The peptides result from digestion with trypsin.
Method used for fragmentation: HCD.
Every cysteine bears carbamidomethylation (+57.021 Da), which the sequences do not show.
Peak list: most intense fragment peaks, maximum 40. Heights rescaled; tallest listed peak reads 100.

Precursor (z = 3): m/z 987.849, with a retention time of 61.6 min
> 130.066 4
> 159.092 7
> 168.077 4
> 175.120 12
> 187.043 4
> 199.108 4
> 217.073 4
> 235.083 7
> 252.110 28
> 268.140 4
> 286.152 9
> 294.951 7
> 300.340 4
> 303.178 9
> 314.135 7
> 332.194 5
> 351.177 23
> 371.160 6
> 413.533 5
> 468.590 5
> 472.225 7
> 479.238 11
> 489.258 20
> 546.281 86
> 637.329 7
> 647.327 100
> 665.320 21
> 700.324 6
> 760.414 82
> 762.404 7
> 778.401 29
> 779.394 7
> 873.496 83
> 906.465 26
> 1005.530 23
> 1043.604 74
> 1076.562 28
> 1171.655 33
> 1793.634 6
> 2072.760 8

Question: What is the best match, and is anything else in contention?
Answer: NHVQWLQVAGSGPTDSLQGIILTGWQR
Probability: 99%

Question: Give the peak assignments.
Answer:
* 647.33 = y5
* 546.28 = y4
* 873.50 = y7
* 760.41 = y6
* 1043.60 = y9
* 1171.66 = y10
* 778.40 = b6
* 1076.56 = b9
* 252.11 = b2
* 906.47 = b7
* 1005.53 = b8
* 351.18 = b3
* 665.32 = b5
* 489.26 = y3
* 175.12 = y1
* 479.24 = b4
* 286.15 = y2-NH3
* 303.18 = y2
* 235.08 = b2-NH3
* 314.14 = PTD internal
* 159.09 = imm W
* 371.16 = GPTD internal
* 199.11 = PT internal

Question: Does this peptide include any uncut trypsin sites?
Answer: There are none.

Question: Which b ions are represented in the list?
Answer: b2, b3, b4, b5, b6, b7, b8 and b9.